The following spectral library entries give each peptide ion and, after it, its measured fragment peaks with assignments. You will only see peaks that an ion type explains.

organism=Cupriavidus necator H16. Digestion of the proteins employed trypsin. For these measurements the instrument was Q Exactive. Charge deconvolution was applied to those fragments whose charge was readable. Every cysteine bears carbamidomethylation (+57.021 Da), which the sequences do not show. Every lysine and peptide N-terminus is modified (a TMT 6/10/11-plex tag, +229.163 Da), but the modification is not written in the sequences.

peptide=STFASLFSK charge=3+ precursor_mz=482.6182
120.0817 100 imm(F)
230.1714 40 cleaved tag
317.2053 5 b(1)
376.2774 41 y(1)
418.2515 17 b(2)
463.3096 58 y(2)
537.3257 7 a(3)
565.3201 25 b(3)
592.3680 5 y(3)-H2O
608.3626 6 a(4)
610.3781 37 y(3)
636.3571 26 b(4)
695.3947 8 a(5)
705.3786 31 b(5)-H2O
723.3898 31 b(5)
836.4744 3 b(6)
Est. probability: 99%

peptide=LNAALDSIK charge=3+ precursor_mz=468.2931
229.1194 6 internal-LD
230.1714 57 cleaved tag
315.2610 7 a(1)
343.2560 15 b(1)
376.2775 100 y(1)
457.2995 24 b(2)
489.3615 16 y(2)
500.3420 14 a(3)
528.3361 42 b(3)
571.3782 8 a(4)
576.3946 16 y(3)
599.3732 43 b(4)
673.4082 4 y(4)-H2O
691.4202 14 y(4)
712.4572 4 b(5)
827.4838 8 b(6)
Est. probability: 99%

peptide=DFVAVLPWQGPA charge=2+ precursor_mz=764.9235
101.0718 18 imm(Q)
120.0815 44 imm(F)
159.0926 16 imm(W)
169.0981 12 y(2)-H2O
187.1086 52 y(2)
230.1712 100 cleaved tag
244.1295 19 y(3)
345.1986 21 b(1)
355.1630 7 y(4)-NH3
412.1997 16 internal-PWQ
492.2664 8 b(2)
591.3366 17 b(3)
662.3725 60 b(4)
761.4411 63 b(5)
874.5247 43 b(6)
Est. probability: 99%

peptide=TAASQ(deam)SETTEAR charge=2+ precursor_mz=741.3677
102.0560 2 imm(E)
112.0881 2 imm(R-NH3)
158.0935 6 y(1)-NH3
175.1203 17 y(1)
229.1308 4 y(2)-NH3
230.1717 17 cleaved tag
246.1577 22 y(2)
303.2249 5 a(1)
331.2201 7 b(1)
402.2571 6 b(2)
459.2225 1 y(4)-NH3
473.2955 5 b(3)
560.3278 3 b(4)
577.2972 4 y(5)
661.3729 2 a(5)
689.3686 8 b(5)
776.3997 3 b(6)
793.3733 4 y(7)
877.4508 2 a(7)
887.4294 7 b(7)-H2O
905.4452 5 b(7)
922.4131 3 y(8)
1009.4440 3 y(9)
1080.4806 4 y(10)
1151.5228 8 y(11)
1218.5647 2 b(10)-H2O
1236.5867 6 b(10)
1481.7351 100 prec
Est. probability: 99%

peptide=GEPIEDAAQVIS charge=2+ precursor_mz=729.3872
101.0719 20 imm(Q)
102.0560 10 imm(E)
115.0876 4 internal-AA-CO
143.0823 6 internal-AA
159.0772 4 internal-DA-CO
185.1658 11 internal-VI-CO
187.0723 7 internal-DA
200.1041 15 internal-AQ
200.1404 6 internal-QV-CO
201.1243 5 y(2)-H2O
213.1606 4 internal-VI
219.1352 6 y(2)
227.0672 7 internal-ED-H2O
228.1357 4 internal-QV
230.1715 80 cleaved tag
245.0782 32 internal-ED
298.1045 4 internal-EDA-H2O
316.1143 4 internal-EDA
388.2415 5 a(2)
416.2360 28 b(2)
455.2159 5 internal-PIED
513.2894 20 b(3)
598.3788 19 a(4)
626.3733 73 b(4)
755.4171 36 b(5)
870.4437 100 b(6)
941.4815 54 b(7)
984.5242 5 a(8)
1012.5171 30 b(8)
1140.5746 19 b(9)
Est. probability: 99%

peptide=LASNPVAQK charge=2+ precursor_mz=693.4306
230.1719 100 cleaved tag
315.2618 18 a(1)
343.2565 28 b(1)
376.2781 27 y(1)
386.2987 4 a(2)
414.2941 19 b(2)
473.3312 5 a(3)
501.3265 14 b(3)
504.3374 15 y(2)
575.3746 26 y(3)
587.3749 7 a(4)
597.3569 5 b(4)-H2O
615.3698 36 b(4)
712.4214 5 b(5)
771.4958 35 y(5)
783.4974 3 a(6)
811.4911 11 b(6)
882.5272 10 b(7)
885.5413 5 y(6)
972.5720 8 y(7)
1010.5870 7 b(8)
1043.6083 13 y(8)
Est. probability: 99%